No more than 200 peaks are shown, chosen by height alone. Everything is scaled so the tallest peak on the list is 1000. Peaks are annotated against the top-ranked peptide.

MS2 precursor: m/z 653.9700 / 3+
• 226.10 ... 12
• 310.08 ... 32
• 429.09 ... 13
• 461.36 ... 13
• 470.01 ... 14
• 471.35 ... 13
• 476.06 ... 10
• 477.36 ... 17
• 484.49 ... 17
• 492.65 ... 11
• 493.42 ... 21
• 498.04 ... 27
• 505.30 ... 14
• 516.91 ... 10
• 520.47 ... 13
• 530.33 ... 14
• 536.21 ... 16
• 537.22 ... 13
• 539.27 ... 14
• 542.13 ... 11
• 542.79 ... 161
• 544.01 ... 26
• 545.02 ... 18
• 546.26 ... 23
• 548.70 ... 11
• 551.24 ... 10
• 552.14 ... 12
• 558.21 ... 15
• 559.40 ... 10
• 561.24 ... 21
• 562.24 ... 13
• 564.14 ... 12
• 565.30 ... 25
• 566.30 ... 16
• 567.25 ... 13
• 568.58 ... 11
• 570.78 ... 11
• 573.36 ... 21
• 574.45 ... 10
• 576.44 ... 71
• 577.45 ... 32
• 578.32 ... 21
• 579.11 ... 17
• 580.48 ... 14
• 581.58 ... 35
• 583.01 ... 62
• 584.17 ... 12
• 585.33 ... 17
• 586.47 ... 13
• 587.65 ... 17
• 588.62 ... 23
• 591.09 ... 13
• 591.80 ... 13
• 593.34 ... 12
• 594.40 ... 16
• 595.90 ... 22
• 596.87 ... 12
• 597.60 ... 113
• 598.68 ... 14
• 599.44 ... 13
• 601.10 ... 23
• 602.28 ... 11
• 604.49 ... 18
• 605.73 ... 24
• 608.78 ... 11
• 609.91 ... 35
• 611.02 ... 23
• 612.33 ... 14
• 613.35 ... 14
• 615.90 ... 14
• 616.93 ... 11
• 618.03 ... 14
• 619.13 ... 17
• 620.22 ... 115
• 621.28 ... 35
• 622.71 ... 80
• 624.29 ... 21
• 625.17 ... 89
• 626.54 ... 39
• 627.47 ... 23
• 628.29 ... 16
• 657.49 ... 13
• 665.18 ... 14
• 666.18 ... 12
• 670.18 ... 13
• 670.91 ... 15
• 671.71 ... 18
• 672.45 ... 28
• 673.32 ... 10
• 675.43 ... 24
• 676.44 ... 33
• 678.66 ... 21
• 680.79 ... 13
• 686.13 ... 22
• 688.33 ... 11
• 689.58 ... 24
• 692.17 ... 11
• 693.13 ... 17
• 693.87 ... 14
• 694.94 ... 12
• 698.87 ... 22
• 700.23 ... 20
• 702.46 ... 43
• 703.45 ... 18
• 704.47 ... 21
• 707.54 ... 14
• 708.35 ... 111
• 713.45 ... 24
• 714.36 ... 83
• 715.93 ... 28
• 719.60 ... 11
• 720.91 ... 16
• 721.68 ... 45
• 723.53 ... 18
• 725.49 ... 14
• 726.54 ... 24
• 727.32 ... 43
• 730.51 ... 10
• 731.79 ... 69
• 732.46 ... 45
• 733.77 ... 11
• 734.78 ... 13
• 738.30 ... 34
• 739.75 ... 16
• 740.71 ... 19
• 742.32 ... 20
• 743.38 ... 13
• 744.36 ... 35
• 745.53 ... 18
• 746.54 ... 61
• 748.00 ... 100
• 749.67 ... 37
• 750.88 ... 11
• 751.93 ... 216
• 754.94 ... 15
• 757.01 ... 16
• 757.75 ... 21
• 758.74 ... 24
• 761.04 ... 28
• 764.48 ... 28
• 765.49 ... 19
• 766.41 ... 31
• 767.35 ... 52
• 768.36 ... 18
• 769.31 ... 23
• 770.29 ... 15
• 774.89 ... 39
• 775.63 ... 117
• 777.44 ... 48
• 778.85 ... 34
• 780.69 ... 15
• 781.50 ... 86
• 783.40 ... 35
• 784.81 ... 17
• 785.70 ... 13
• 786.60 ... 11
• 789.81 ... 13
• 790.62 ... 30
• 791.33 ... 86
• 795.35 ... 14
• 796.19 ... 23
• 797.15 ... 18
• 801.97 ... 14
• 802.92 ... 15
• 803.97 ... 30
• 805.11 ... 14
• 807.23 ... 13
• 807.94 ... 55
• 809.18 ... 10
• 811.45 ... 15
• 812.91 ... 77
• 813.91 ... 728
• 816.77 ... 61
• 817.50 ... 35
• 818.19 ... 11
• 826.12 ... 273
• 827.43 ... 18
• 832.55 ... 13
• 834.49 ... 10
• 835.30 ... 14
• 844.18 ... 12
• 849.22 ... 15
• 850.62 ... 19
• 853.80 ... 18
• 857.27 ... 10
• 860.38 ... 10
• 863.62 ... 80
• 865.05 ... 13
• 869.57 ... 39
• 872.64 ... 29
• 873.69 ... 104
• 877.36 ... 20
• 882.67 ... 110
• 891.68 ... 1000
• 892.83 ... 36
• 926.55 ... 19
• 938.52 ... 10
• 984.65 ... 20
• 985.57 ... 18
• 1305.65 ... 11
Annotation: 310.08 -> y2+, 546.26 -> y10++, 597.60 -> b10++, 742.32 -> y13++, 767.35 -> y7+, 775.63 -> b14++, 826.12 -> b15++, 869.57 -> b7+, 872.64 -> y15++, 882.67 -> b16-H2O++, 891.68 -> b16++
Proposed sequence: DTLFKYTPARPGDSTMC[Carbamidomethyl]
Probability: 0.99
Error: +0.8 ppm
Explained intensity: 24%
Cleavages seen: 7 of 16
Species: Schizosaccharomyces pombe
Order not shown by the fragments: D1-T2, L3-F4, K5-T7, P8-R10, P11-S14

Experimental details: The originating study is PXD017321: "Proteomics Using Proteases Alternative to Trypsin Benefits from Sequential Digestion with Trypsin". Organism: Schizosaccharomyces pombe OY26. Sample conditions: strain: oy26; material: whole cell lysate; extract: in-gel digest with AspN. The enzyme used for digestion was Asp-N. Mass spectrometer: LTQ Orbitrap Elite. Fragmentation method: CID. MS2 resolution: low (0.5 m/z tolerance).